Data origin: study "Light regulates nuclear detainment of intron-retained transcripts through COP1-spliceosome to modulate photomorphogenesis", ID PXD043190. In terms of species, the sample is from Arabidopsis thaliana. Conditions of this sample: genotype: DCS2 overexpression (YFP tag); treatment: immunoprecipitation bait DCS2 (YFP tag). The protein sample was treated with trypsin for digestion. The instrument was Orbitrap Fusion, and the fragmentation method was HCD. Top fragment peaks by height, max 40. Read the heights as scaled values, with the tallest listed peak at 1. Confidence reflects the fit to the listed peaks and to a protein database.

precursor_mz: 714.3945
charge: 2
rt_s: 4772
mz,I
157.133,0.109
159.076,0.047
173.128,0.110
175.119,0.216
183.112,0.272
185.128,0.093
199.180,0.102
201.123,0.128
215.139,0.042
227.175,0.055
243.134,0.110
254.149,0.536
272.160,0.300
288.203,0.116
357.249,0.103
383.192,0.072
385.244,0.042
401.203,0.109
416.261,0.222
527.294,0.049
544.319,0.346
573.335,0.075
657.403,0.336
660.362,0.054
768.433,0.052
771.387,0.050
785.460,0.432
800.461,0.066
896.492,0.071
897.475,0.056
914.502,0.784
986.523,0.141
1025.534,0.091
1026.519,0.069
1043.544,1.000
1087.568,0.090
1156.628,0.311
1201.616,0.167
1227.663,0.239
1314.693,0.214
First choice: ILNTGENLGEVLR, secure, 99%
Mods: none
Calculated monoisotopic mass: 1426.7780 Da
Precursor mass error: -2.5 ppm
Backbone bonds with an ion: 8 of 12
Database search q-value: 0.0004
Ion assignments: 175.119 [y1] | 199.180 [a2] | 227.175 [b2] | 288.203 [y2] | 573.335 [y5] | 800.461 [y7] | 986.523 [y9] | 1087.568 [y10] | 1201.616 [y11] | 1314.693 [y12]